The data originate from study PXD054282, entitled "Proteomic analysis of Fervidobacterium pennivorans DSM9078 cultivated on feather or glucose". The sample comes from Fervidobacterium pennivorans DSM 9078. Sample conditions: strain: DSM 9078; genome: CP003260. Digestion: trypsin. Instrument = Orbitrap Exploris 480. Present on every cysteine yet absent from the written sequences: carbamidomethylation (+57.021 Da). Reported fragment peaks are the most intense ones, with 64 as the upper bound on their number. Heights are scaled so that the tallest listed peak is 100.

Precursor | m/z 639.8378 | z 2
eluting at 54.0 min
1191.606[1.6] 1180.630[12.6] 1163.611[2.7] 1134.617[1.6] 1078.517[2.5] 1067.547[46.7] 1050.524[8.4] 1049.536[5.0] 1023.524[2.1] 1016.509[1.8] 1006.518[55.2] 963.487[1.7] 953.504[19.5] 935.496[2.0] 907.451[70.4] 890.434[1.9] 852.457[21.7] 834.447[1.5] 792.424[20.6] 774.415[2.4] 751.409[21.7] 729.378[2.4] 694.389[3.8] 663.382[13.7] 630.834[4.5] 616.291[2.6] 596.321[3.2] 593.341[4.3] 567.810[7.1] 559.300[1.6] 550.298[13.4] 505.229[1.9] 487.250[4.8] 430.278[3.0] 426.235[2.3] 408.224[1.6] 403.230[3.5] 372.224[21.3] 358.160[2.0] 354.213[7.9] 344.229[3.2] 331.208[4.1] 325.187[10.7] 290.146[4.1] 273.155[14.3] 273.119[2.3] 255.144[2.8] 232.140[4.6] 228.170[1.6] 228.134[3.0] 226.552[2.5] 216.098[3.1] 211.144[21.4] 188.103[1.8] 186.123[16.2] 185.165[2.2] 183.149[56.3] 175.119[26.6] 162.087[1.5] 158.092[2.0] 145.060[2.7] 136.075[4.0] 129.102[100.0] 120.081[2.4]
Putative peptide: SGKVDEIFIDR
Reliability: almost certain, 99%
PTMs: none
Molecular formula: C56H91N15O19
Precursor error: -0.4 ppm
Bonds covered: 10 of 10
From protein: Peptidase family protein (Ferpe_1344, H9UD28)
Specificity: one end was not made by the enzyme
Order not shown by the fragments: none
Peak annotations: y7 at 907.45 | y8 at 1006.52 | y1 at 175.12 | b4 at 372.22 | y6 at 792.42 | int(GK) at 186.12 | b3 at 273.16 | y5 at 663.38 | y4 at 550.30 | b4-H2O at 354.21 | y9++ at 567.81 | b5 at 487.25 | p-H2O++ at 630.83 | y2 at 290.15 | y3 at 403.23 | y10++ at 596.32 | a4 at 344.23 | b3-H2O at 255.14 | b2 at 145.06 | b6 at 616.29 | imm(F) at 120.08 | b7 at 729.38 | y6-H2O at 774.42 | y2-NH3 at 273.12 | int(DEI) at 358.16 | y1-NH3 at 158.09 | int(DEIF) at 505.23 | y9 at 1134.62 | int(KV) at 228.17 | y9-NH3++ at 559.30